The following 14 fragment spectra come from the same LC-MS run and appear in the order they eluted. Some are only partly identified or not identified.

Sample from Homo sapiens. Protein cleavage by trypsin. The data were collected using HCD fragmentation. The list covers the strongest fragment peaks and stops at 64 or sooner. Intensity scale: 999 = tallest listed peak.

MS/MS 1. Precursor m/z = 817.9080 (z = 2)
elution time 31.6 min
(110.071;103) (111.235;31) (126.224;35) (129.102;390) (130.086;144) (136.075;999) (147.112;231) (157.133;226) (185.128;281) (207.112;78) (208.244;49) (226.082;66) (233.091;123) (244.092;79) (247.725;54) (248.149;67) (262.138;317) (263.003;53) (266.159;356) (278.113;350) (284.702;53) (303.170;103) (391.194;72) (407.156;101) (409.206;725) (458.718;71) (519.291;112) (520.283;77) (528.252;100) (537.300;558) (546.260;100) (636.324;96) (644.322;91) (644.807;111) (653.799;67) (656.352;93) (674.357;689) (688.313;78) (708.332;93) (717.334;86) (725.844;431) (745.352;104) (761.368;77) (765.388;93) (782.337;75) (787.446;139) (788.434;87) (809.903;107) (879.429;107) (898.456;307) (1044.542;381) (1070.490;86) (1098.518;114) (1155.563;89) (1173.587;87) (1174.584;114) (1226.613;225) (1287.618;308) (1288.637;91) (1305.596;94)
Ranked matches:
* LAYNEEQIHKFDK, probability 99%
Peak annotations: imm Y (136.08), y(3) (409.21), y(5) (674.36), y(4) (537.30), y(11)(2+) (725.84), y(1)-18 (129.10), y(8) (1044.54), internal HK (266.16), internal YN (278.11), y(2) (262.14), y(10) (1287.62), b(2) (185.13), y(1) (147.11), a(2) (157.13), b(10) (1226.61), y(1)-17 (130.09), y(6) (787.45), y(9) iso1 (1174.58), b(9) (1098.52), y(4)-18 (519.29), imm H (110.07), internal YNE (407.16), internal HKFD (528.25), y(5)-18 (656.35), y(10)(2+) (644.32), y(9)-18 (1155.56), y(9) (1173.59), y(11)-17(2+) (717.33), internal NE (244.09), y(12)(2+) (761.37), y(3)-18 (391.19), internal NE-18 (226.08)

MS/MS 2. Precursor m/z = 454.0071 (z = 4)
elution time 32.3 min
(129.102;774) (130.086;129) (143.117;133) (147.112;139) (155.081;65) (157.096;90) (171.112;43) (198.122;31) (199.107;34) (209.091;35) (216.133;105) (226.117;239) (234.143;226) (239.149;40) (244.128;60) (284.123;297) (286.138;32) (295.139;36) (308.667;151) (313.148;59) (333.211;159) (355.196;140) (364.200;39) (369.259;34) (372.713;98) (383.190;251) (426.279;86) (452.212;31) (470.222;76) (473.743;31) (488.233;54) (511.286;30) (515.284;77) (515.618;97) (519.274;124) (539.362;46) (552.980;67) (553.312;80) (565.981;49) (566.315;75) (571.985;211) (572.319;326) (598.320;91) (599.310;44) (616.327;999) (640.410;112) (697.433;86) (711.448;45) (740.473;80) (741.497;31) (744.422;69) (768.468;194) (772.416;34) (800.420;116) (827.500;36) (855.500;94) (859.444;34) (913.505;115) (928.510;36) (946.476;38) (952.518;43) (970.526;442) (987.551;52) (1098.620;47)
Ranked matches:
* VGIVRLTGASDKPGEVSK, probability 99%
Peak annotations: y(6) (616.33), a(2) (129.10), y(17)(3+) iso1 (572.32), internal PGE (284.12), internal PGEV (383.19), y(2) (234.14), y(17)(3+) (571.99), y(3) (333.21), y(6)(2+) (308.67), y(1) (147.11), internal GI-28 (143.12), y(1)-17 (130.09), y(5) (519.27), y(2)-18 (216.13), y(7)(2+) (372.71), y(15)(3+) iso1 (515.62), y(6)-18 (598.32), b(2) (157.10), internal GIVR (426.28), y(16)(3+) iso1 (553.31), y(15)(3+) (515.28), internal PGEVS (470.22), y(7) (744.42), y(16)(3+) (552.98), internal PG (155.08), internal DK (244.13), internal GI (171.11), y(7)-17(2+) (364.20), y(9) (946.48), y(15)(2+) (772.42), internal IVR (369.26), y(8) (859.44), internal GEV (286.14), y(9)(2+) (473.74)

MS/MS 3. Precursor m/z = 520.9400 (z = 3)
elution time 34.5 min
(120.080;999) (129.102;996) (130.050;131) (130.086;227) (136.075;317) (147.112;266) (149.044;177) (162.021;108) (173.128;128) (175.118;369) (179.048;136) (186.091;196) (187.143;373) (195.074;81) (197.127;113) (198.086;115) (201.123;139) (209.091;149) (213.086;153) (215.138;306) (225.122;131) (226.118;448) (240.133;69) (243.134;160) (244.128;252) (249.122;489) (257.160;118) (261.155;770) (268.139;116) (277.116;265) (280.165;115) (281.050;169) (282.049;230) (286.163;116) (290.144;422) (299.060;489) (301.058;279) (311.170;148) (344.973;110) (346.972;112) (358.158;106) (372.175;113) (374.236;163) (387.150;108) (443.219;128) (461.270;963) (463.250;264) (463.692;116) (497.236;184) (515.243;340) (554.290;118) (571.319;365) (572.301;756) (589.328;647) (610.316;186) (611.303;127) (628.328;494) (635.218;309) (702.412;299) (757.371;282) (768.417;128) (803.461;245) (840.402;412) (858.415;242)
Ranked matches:
* KQEELETLQSINK selected as M+1, probability 90%
Peak annotations: b(2)-18(2+) (120.08), y(1)-18 (129.10), y(4) (461.27), y(2) (261.16), y(5)-17 (572.30), y(5) (589.33), b(5) (628.33), b(4)-18(2+) (249.12), b(7)-18 (840.40), internal TL-28 (187.14), y(5)-18 (571.32), b(4) (515.24), internal TL (215.14), y(6) (702.41), b(6) (757.37), y(1) (147.11), y(2)-17 (244.13), y(7) (803.46), b(7) (858.42), y(1)-17 (130.09), b(5)-18 (610.32), b(4)-18 (497.24), y(3) (374.24), internal EL (243.13), internal SI (201.12), internal EL-18 (225.12), internal SI-28 (173.13), b(5)-17 (611.30), b(2) (257.16), y(5)-18(2+) (286.16), internal TL-18 (197.13), internal EEL (372.18), internal QEE (387.15), b(2)-17 (240.13)

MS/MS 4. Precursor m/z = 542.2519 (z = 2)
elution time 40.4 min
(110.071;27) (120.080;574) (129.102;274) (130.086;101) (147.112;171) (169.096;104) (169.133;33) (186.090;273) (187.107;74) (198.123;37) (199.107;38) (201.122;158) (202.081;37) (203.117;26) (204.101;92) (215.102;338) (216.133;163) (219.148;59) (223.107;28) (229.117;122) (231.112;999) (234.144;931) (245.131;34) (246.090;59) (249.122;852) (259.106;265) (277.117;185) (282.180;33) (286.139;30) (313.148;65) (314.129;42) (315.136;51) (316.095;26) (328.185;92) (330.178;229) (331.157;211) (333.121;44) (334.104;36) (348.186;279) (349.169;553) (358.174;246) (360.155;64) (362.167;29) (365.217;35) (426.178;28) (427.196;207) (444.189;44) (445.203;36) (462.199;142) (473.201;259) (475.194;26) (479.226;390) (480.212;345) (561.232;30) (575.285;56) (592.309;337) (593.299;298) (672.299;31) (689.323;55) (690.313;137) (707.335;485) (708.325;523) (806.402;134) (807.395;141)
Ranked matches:
* EFVDLMN(+0.98)SK, probability 95%
Peak annotations: y(2) (234.14), a(2) (249.12), imm F (120.08), y(3) (349.17), y(6) (708.33), y(4) (480.21), internal VD (215.10), y(5) (593.30), a(3) (348.19), y(1)-18 (129.10), b(2)-18 (259.11), b(4)-18 (473.20), b(3)-18 (358.17), y(3)-18 (331.16), b(2) (277.12), y(1) (147.11), y(2)-18 (216.13), internal DL-28 (201.12), y(4)-18 (462.20), y(7) (807.40), y(6)-18 (690.31), internal DL (229.12), y(1)-17 (130.09), internal VDL (328.19), internal VD-28 (187.11), internal DLM (360.16), y(5)-18 (575.29), internal MN(+0.98)S (334.10), internal LM (245.13), internal FVD (362.17), internal MN(+0.98)S-18 (316.10)

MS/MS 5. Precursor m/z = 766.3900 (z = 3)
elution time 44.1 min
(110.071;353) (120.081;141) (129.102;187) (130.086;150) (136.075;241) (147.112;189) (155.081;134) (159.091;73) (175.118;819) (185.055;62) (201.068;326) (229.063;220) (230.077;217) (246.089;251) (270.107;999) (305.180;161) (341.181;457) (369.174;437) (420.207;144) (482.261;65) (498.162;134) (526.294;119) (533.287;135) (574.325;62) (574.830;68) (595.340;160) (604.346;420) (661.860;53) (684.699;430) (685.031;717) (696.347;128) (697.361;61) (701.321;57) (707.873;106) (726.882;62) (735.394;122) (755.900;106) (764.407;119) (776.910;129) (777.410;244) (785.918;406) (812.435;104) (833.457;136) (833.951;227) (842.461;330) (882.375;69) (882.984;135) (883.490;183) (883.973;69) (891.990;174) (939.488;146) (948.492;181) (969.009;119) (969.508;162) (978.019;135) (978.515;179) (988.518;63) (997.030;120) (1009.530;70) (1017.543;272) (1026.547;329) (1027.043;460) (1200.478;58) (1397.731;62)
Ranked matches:
* MNPGDVITFDNWRLLHGRR, probability 99%
Peak annotations: internal PGD (270.11), y(1) (175.12), y(17)(3+) iso1 (685.03), y(17)(2+) iso1 (1027.04), internal PGDV (369.17), y(17)(3+) (684.70), y(9)(2+) (604.35), y(12)(2+) (785.92), imm H (110.07), y(13)(2+) (842.46), y(17)(2+) (1026.55), y(17)-18(2+) (1017.54), b(2) (246.09), y(12)-17(2+) (777.41), y(13)-17(2+) (833.95), b(2)-17 (229.06), internal DN (230.08), y(14)-18(2+) iso1 (883.49), y(16)(2+) iso1 (978.52), y(14)(2+) (891.99), y(16)-17(2+) (969.51), imm F (120.08), y(13)-18(2+) (833.46), y(14)-18(2+) (882.98), y(16)(2+) (978.02), internal PG (155.08), b(5)-17 (498.16), y(12)-18(2+) (776.91), y(11)(2+) (735.39), y(16)-18(2+) (969.01), imm W (159.09), internal PGDVI (482.26), y(11)-17(2+) (726.88), y(10)(2+) (661.86)

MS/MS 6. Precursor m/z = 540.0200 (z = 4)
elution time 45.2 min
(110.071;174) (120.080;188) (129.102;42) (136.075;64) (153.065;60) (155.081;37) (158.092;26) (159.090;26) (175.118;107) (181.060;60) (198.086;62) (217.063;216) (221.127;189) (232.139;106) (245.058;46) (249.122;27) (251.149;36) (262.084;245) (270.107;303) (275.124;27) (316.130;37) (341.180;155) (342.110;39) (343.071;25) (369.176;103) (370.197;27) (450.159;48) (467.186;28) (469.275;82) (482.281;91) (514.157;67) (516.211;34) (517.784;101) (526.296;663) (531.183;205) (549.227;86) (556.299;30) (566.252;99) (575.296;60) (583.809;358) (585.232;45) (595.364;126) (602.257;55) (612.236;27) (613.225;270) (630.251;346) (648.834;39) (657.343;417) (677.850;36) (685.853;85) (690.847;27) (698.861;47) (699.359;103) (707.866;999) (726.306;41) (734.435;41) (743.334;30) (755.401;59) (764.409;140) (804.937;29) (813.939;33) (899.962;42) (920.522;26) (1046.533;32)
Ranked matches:
* M(+15.99)NPGDVITFDNWRLLHGR, probability 99%
Peak annotations: y(11)(2+) (707.87), y(8)(2+) (526.30), y(10)(2+) (657.34), y(9)(2+) (583.81), b(6) (630.25), internal PGD (270.11), b(6)-17 (613.23), b(2) (262.08), b(5) (531.18), internal TF-28 (221.13), imm F (120.08), imm H (110.07), y(12)(2+) (764.41), y(5) (595.36), y(1) (175.12), y(2) (232.14), internal PGDV (369.18), y(11)-17(2+) (699.36), y(8)-17(2+) (517.78), b(6)-64 (566.25), y(4) (482.28), y(7)(2+) (469.28), b(5)-17 (514.16), b(2)-64 (198.09), y(9)-17(2+) (575.30), y(12)-18(2+) (755.40), a(6) (602.26), y(11)-18(2+) (698.86), b(2)-17 (245.06), y(15)(2+) (899.96), y(6)-17 (734.44), b(7)-17 (726.31), y(10)-17(2+) (648.83), b(3)-17 (342.11), internal PG (155.08), internal LH (251.15), y(13)(2+) (813.94), b(7) (743.33), y(13)-18(2+) (804.94), b(5)-64 (467.19), b(6)-18 (612.24), internal TF (249.12), y(1)-17 (158.09), imm W (159.09), y(7)-17 (920.52)

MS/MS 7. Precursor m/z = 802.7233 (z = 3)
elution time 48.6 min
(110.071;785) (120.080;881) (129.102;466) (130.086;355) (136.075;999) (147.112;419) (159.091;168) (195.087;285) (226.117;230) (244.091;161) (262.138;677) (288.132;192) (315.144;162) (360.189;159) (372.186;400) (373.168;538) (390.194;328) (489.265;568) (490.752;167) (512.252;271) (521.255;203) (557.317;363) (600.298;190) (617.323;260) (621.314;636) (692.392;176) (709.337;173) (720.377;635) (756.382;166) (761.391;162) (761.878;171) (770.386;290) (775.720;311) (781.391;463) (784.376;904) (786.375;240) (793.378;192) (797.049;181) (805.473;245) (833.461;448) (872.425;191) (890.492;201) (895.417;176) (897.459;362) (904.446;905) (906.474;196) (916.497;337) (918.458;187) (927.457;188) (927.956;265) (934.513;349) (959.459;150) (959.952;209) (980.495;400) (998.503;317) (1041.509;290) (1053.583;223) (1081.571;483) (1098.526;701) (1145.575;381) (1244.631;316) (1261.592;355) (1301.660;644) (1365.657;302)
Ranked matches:
* RM(+15.99)GFLYLTFYGHTWQVQDK, probability 99%
Peak annotations: imm Y (136.08), y(7) (904.45), b(6) (784.38), imm F (120.08), imm H (110.07), y(9) (1098.53), y(2) (262.14), b(11)-64 (1301.66), b(5) (621.31), b(6)-64 (720.38), y(4) (489.27), y(3)-17 (373.17), b(9)-64 (1081.57), y(1)-18 (129.10), parent-64(3+) (781.39), b(7)-64 (833.46), y(1) (147.11), b(8)-18 (980.50), y(3)-18 (372.19), b(9) (1145.58), b(5)-64 (557.32), b(7) (897.46), y(10) (1261.59), y(1)-17 (130.09), b(8)-64 (934.51), y(3) (390.19), b(8) (998.50), b(10)-64 (1244.63), b(11) (1365.66), y(8) (1041.51), internal GH (195.09), y(8)-18(2+) (512.25), y(5) (617.32), y(6)-17 (786.38), b(15)(2+) iso1 (959.95), y(8)(2+) (521.26), internal TW (288.13), b(13)-18(2+) (793.38), y(5)-17 (600.30), parent-17(3+) (797.05), b(14)(2+) (895.42), imm W (159.09), b(8)-18(2+) (490.75), a(6) (756.38), internal WQ (315.14), internal QD (244.09), b(15)(2+) (959.46)

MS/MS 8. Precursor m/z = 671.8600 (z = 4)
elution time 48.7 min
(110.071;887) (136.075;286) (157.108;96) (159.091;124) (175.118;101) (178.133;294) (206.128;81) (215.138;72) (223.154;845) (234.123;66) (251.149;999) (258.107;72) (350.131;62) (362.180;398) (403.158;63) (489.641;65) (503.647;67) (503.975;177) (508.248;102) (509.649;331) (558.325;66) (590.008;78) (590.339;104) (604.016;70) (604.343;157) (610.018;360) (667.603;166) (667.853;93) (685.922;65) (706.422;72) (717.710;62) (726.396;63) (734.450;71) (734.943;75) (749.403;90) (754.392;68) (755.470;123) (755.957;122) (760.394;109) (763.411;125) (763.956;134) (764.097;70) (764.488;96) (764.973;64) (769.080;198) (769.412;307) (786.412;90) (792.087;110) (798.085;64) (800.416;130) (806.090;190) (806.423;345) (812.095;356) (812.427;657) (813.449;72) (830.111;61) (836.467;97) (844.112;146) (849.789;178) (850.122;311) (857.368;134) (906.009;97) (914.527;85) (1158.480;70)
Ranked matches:
* HLEGAYADWDVVMSRLRILRQR, probability 90%
Peak annotations: b(2) (251.15), imm H (110.07), a(2) (223.15), y(20)(3+) iso1 (812.43), b(3)-18 (362.18), y(14)(3+) (610.02), y(20)(3+) (812.10), y(12)(3+) (509.65), y(21)(3+) iso1 (850.12), y(19)(3+) iso1 (769.41), imm Y (136.08), y(19)(3+) (769.08), y(21)(3+) (849.79), parent-17(4+) (667.60), b(8) (857.37), imm W (159.09), b(5) (508.25), y(1) (175.12), y(14)-17(2+) (906.01), y(1)-18 (157.11), parent-17(4+) iso1 (667.85), y(14)(2+) (914.53), internal EGA (258.11), b(10) (1158.48), y(17)(3+) (726.40), internal YAD (350.13)

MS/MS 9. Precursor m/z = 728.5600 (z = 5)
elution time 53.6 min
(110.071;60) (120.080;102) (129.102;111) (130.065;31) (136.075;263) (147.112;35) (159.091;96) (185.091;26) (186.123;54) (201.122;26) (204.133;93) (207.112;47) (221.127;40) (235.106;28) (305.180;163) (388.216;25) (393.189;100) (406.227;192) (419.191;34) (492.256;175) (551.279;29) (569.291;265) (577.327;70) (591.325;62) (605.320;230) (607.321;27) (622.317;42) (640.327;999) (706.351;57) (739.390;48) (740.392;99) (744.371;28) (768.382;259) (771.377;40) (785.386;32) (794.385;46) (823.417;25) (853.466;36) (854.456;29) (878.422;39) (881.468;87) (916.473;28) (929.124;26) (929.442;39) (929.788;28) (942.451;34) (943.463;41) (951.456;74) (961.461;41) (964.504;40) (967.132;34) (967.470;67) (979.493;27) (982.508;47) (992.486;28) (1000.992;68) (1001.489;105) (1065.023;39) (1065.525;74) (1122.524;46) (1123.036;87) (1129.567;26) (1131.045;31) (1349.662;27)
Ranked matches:
* RMGFLYLTFYGHTWQVQDKIDANNVAYTTGK selected as M+1, probability 90%
Peak annotations: y(6) (640.33), y(5) (569.29), imm Y (136.08), b(6) (768.38), b(5) (605.32), y(4) (406.23), y(3) (305.18), y(1)-18 (129.10), b(16)(2+) iso1 (1001.49), imm F (120.08), a(6) (740.39), imm W (159.09), y(2) (204.13), b(7) (881.47), b(17)(2+) iso1 (1065.53), b(15)(2+) (951.46), a(5) (577.33), b(16)(2+) (1000.99), y(9) (967.47), imm H (110.07), y(2)-18 (186.12), y(7) (739.39), internal AY-28 (207.11), b(8) (982.51), b(13)(2+) (794.39), b(18)(2+) (1122.52), y(17)(3+) (622.32), b(8)-18 (964.50), b(17)(2+) (1065.02), b(14)-18(2+) (878.42), a(7) (853.47), y(1) (147.11), b(15)-18(2+) (942.45), b(24)(3+) (967.13), b(13)-18(2+) (785.39), y(5)-18 (551.28), internal AY (235.11), b(16)-17(2+) (992.49), b(11) (1349.66), b(23)(3+) (929.12), b(9) (1129.57), y(4)-18 (388.22)

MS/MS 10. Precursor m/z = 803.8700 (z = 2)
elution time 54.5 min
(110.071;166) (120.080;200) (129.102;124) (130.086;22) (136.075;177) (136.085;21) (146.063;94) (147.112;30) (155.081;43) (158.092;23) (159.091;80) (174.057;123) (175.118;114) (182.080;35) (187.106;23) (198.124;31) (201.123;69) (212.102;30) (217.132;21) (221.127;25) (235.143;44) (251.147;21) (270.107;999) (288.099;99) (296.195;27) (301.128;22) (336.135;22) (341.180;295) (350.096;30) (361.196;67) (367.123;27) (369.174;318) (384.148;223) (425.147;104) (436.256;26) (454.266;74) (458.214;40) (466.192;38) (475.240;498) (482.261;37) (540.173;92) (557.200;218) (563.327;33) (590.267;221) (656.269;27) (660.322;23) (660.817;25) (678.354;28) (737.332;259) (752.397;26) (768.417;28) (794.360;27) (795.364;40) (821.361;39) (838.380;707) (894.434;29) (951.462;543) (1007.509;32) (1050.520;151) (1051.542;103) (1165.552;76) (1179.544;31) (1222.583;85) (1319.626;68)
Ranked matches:
* (+42.01)-MNPGDVITFDNWR, probability 90%
Peak annotations: internal PGD (270.11), y(6) (838.38), y(7) (951.46), y(3) (475.24), internal PGDV (369.17), y(5) (737.33), internal NPGD (384.15), y(4) (590.27), b(5) (557.20), imm F (120.08), y(8) (1050.52), b(1) (174.06), y(1) (175.12), b(4)-17 (425.15), b(2) (288.10), a(1) (146.06), b(5)-17 (540.17), y(10) (1222.58), imm W (159.09), y(9) (1165.55), y(11) (1319.63), y(2) (361.20), internal PG (155.08), y(3)-17 (458.21), y(6)-17 (821.36), internal PGDVI (482.26), internal NP (212.10), b(6) (656.27), y(11)(2+) iso1 (660.82), y(1)-17 (158.09), y(11)(2+) (660.32), internal NW (301.13)

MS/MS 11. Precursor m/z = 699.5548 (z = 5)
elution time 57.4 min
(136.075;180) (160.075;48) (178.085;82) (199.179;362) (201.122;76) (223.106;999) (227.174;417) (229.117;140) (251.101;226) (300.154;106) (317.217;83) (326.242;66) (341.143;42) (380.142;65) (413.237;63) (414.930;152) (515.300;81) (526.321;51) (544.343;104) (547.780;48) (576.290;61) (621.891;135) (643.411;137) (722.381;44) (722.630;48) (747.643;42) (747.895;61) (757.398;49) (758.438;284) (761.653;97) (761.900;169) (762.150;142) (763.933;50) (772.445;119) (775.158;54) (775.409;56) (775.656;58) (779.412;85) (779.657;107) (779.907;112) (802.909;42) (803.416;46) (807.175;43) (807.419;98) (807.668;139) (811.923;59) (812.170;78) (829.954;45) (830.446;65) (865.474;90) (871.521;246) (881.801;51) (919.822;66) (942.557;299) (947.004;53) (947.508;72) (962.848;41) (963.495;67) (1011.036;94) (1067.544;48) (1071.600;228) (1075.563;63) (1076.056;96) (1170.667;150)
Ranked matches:
* SYEAGTEISRHLEGAYADWDVVMSRLRILR, probability 90%
Peak annotations: a(2) (223.11), b(2) (251.10), imm Y (136.08), y(10)(3+) (414.93), y(10)(2+) (621.89), y(12)(2+) (772.45), internal LEG (300.15), y(18)(2+) iso1 (1076.06), y(17)(2+) (1011.04), y(14)(2+) (865.47), y(12)(3+) (515.30), y(15)(2+) iso1 (947.51), b(3) (380.14), y(18)(2+) (1075.56), y(15)(2+) (947.00), y(22)(3+) (881.80), y(12)-17(2+) (763.93), y(13)(2+) (829.95)

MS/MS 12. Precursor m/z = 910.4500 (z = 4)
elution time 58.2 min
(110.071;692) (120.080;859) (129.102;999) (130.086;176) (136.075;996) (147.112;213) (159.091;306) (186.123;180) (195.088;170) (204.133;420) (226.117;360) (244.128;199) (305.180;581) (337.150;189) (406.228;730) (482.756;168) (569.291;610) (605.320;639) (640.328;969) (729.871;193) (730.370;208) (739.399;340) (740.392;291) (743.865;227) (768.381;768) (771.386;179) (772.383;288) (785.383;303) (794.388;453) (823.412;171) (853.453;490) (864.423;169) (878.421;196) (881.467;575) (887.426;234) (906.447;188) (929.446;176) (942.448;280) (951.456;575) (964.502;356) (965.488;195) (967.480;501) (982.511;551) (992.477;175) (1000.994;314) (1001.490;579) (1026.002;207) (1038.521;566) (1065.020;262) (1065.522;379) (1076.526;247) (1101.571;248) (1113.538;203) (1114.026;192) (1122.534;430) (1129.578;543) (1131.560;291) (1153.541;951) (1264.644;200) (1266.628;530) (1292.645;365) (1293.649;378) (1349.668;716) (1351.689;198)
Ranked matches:
* RMGFLYLTFYGHTWQVQDKIDANNVAYTTGK selected as M+1, probability 90%
Peak annotations: y(1)-18 (129.10), imm Y (136.08), y(6) (640.33), y(11) (1153.54), imm F (120.08), b(6) (768.38), y(4) (406.23), b(11) (1349.67), imm H (110.07), b(5) (605.32), y(5) (569.29), y(3) (305.18), b(16)(2+) iso1 (1001.49), b(7) (881.47), b(15)(2+) (951.46), y(10) (1038.52), b(8) (982.51), b(9) (1129.58), y(12) (1266.63), y(9) (967.48), b(13)(2+) (794.39), b(18)(2+) (1122.53), y(2) (204.13), b(17)(2+) iso1 (1065.52), b(10) iso1 (1293.65), b(10) (1292.65), b(8)-18 (964.50), y(7) (739.40), b(16)(2+) (1000.99), imm W (159.09), b(13)-18(2+) (785.38), a(6) (740.39), b(15)-18(2+) (942.45), b(17)(2+) (1065.02), y(19)(2+) (1076.53), b(14)(2+) (887.43), b(12)(2+) (743.87), y(1) (147.11), y(18)(2+) (1026.00), b(18)-18(2+) (1113.54), a(10) (1264.64), internal DK (244.13), b(14)-18(2+) (878.42), b(8)-17 (965.49), b(18)-17(2+) (1114.03), y(2)-18 (186.12), y(1)-17 (130.09), b(16)-17(2+) (992.48), internal GH (195.09), b(8)-18(2+) (482.76)

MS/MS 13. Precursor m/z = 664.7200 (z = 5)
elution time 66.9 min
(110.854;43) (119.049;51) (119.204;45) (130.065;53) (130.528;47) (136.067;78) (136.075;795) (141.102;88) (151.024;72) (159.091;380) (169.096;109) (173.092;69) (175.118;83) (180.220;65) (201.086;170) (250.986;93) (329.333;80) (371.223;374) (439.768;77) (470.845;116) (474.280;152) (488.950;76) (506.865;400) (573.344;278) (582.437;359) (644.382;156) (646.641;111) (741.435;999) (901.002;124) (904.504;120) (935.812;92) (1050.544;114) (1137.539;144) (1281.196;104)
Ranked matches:
* AEALDGAHLMQILWYDEEESLYPAVWLR selected as M+1, probability 65%
* AEALDGAHLMQ(+0.98)ILWYDEEESLYPAVWLR, probability 20%
The extra dalton could be deamidation or an isotope peak.
Peak annotations (best match): y(6) (741.44), imm Y (136.08), imm W (159.09), y(6)(2+) (371.22), y(4) (573.34), b(2) (201.09), y(5) (644.38), y(3) (474.28), b(11) (1137.54), y(7) (904.50), internal PA (169.10), internal PA-28 (141.10), y(1) (175.12), a(2) (173.09)

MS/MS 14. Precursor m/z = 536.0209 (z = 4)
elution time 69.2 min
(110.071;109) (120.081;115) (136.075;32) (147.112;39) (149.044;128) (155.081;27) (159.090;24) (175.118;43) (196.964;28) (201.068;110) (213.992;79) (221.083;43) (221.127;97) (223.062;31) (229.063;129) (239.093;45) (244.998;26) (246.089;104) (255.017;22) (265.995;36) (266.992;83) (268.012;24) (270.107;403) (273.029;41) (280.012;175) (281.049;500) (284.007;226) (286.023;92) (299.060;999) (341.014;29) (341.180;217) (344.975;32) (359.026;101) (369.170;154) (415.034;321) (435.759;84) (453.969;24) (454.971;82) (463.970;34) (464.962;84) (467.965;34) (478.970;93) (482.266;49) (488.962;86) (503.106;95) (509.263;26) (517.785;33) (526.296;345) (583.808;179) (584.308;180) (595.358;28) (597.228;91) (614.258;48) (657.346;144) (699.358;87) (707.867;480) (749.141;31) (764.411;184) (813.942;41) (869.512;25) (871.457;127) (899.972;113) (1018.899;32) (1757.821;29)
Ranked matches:
* MNPGDVITFDNWRLLHGR, probability 99%
Peak annotations: y(11)(2+) (707.87), internal PGD (270.11), y(8)(2+) (526.30), y(12)(2+) (764.41), y(9)(2+) iso1 (584.31), y(9)(2+) (583.81), y(10)(2+) (657.35), b(2)-17 (229.06), y(14)(2+) (871.46), imm F (120.08), y(15)(2+) (899.97), imm H (110.07), b(2) (246.09), b(6)-17 (597.23), y(11)-17(2+) (699.36), b(6) (614.26), y(1) (175.12), y(13)(2+) (813.94), y(8)-17(2+) (517.79), imm W (159.09)